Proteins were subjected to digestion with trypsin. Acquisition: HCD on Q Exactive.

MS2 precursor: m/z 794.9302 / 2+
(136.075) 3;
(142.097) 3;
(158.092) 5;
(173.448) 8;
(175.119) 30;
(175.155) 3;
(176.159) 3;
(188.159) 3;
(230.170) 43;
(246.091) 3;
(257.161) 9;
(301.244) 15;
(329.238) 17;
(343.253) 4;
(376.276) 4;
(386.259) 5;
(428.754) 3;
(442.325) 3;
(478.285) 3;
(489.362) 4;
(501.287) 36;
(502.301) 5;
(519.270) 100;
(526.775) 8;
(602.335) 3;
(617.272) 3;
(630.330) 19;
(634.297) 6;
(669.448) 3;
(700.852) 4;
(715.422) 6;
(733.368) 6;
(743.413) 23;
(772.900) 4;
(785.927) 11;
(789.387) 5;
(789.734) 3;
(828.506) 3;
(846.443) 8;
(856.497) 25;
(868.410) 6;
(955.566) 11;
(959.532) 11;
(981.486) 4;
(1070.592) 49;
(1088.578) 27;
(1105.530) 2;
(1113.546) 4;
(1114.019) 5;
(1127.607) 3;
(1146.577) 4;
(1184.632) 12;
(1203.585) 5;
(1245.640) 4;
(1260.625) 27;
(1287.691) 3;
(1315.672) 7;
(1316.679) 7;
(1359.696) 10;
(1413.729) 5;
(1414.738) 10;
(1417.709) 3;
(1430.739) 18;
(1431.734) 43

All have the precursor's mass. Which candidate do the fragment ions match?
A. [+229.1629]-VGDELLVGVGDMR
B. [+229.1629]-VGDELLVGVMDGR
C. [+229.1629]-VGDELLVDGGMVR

Best fit: C
The b and y ion matches total 16 for A, 16 for B and 20 for C.

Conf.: very high
What each peak is:
158.092 y(1)-17
175.119 y(1)
230.170 tag ion
246.091 internal GGM
257.161 y(2)-17
301.244 a(1)
329.238 b(1)
386.259 b(2)
501.287 b(3)
519.270 y(5)
602.335 a(4)
617.272 y(6)-17
630.330 b(4)
634.297 y(6)
715.422 a(5)
733.368 y(7)
743.413 b(5)
785.927 p-18^2
828.506 a(6)
846.443 y(8)
856.497 b(6)
955.566 b(7)
959.532 y(9)
1070.592 b(8)
1088.578 y(10)
1127.607 b(9)
1184.632 b(10)
1260.625 y(12)
1315.672 b(11)
1316.679 b(11)+i
1414.738 b(12)